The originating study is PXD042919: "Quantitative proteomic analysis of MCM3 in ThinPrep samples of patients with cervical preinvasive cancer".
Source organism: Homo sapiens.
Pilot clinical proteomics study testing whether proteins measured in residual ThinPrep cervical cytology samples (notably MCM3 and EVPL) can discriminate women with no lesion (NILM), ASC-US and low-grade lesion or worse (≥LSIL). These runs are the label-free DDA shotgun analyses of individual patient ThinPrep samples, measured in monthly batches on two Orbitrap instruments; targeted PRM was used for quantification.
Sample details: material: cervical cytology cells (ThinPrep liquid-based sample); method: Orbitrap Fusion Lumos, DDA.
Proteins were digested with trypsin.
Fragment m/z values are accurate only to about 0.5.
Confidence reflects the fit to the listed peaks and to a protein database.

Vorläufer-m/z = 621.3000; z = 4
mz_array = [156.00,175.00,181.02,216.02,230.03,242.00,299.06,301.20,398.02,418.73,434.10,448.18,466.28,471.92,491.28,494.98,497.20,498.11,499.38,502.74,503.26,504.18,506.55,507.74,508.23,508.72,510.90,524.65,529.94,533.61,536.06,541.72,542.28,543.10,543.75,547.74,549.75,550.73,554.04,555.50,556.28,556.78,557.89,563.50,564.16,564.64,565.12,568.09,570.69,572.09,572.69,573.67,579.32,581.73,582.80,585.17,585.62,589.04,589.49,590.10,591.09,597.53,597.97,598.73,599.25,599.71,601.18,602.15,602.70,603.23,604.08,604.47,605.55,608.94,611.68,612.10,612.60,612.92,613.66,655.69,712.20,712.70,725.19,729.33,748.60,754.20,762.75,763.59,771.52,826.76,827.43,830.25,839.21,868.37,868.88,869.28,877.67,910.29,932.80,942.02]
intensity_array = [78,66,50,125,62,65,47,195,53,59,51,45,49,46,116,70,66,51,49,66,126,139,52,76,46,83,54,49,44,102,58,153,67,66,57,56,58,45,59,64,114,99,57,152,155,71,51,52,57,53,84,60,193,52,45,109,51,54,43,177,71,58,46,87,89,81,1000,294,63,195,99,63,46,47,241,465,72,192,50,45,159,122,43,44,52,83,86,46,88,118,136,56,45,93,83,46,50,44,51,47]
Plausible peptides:
1) SQTVSHGGAREQGQTQTQPGSGQR | 99%
PTMs: none; Formula: C97H160N38O39; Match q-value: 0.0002; Taxon: Homo sapiens
Peak assignments: y1 at 175.00 | y5 at 504.18 | y6 at 601.18 | y6^2 at 301.20 | y7 at 729.33 | y8 at 830.25 | b2 at 216.02 | b5 at 503.26 | b8 at 754.20 | b10^2 at 491.28 | b14^2 at 712.70 | b15^2 at 762.75 | b16^2 at 826.76 | b17-H2O^2 at 868.37 | a6 at 612.10 | y6 M+1 at 602.15